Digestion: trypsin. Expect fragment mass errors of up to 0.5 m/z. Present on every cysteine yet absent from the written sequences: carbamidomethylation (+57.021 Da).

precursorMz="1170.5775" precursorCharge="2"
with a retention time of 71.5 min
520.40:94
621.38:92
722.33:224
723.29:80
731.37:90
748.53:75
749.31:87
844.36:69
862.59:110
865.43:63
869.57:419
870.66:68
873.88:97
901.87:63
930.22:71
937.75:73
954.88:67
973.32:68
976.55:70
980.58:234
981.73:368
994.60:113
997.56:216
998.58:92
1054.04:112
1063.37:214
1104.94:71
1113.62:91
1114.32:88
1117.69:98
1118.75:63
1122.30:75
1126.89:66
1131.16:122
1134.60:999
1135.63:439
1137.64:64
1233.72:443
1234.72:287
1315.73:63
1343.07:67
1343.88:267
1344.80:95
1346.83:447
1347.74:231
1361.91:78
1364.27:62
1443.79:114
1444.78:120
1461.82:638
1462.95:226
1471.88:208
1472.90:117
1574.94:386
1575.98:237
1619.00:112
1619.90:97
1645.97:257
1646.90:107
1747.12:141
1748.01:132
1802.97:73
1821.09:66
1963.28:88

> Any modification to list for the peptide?
No, none.

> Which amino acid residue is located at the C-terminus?
K, that is, lysine.

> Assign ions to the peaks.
[(520.40, "y5"), (621.38, "y6 +T"), (722.33, "y7 +T"), (869.57, "y8 +F"), (997.56, "y9 +Q"), (1134.60, "y10 +H"), (1233.72, "y11 +V"), (1346.83, "y12 +I"), (1461.82, "y13 +D"), (731.37, "y13 2+"), (1574.94, "y14 +L"), (1645.97, "y15 +A"), (1747.12, "y16 +T"), (981.73, "y18 2+ +SQ"), (1063.37, "y19 2+ +Y"), (1113.62, "y20 2+ +T"), (994.60, "b9"), (1343.88, "b12 +IVH"), (1471.88, "b13 +Q"), (1619.00, "b14 +F"), (1821.09, "b16 +TT"), (980.58, "y9-NH3"), (1117.69, "y10-NH3"), (1444.78, "y13-NH3"), (748.53, "b7-H2O"), (749.31, "b7-NH3"), (862.59, "b8-NH3"), (976.55, "b9-H2O"), (1802.97, "b16-H2O"), (1315.73, "a12"), (1054.04, "b19 2+ or y19-H2O 2+"), (1443.79, "y13-H2O or a13"), (723.29, "y7 iso1"), (870.66, "y8 iso1"), (998.58, "y9 iso1"), (1118.75, "y10-NH3 iso1"), (1135.63, "y10 iso1"), (1234.72, "y11 iso1"), (1344.80, "b12 iso1"), (1347.74, "y12 iso1"), (1462.95, "y13 iso1"), (1472.90, "b13 iso1"), (1575.98, "y14 iso1"), (1619.90, "b14 iso1"), (1646.90, "y15 iso1"), (1748.01, "y16 iso1")]

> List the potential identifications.
1. NTYSQTALDIVHQFTTSQASK (99%)

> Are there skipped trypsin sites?
No.

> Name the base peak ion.
Assignment for m/z 1134.60: y10, i.e. the last 10 residues (HQFTTSQASK), charge 1+.